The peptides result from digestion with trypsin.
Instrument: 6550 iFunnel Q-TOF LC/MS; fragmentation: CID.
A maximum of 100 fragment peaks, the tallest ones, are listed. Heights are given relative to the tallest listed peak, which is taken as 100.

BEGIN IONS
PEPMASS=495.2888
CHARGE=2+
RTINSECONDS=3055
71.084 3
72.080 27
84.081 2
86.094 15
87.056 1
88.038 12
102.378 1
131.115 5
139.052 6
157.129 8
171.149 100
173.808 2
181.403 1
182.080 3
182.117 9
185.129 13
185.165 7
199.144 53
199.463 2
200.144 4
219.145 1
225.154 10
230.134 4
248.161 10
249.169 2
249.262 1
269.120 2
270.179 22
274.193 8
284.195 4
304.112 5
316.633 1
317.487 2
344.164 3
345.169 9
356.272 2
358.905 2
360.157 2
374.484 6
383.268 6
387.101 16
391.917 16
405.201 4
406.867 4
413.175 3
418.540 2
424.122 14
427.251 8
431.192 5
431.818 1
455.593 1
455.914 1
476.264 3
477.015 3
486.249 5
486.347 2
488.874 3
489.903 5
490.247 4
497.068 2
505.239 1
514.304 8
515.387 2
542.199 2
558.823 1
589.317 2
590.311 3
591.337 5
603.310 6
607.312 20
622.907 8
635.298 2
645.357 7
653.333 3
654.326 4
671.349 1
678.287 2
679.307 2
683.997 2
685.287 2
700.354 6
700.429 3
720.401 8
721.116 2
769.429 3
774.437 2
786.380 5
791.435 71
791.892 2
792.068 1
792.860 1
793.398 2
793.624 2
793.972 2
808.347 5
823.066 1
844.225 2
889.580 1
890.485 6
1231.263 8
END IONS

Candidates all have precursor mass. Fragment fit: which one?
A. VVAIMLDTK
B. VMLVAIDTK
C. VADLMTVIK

A - VVAIMLDTK. The b and y ions that match come to 10 for A, 4 for B and 1 for C.

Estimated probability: 99%
Identified fragments: imm. V at 72.080, imm. K-NH3 at 84.081, imm. L/I at 86.094, imm. D at 88.038, a2 at 171.149, internal AI at 185.129, b2 at 199.144, y2 at 248.161, b3 at 270.179, internal VAI at 284.195, internal MLD at 360.157, b4 at 383.268, y4 at 476.264, b5 at 514.304, y5 at 607.312, y6 at 720.401, y7 at 791.435, y8 at 890.485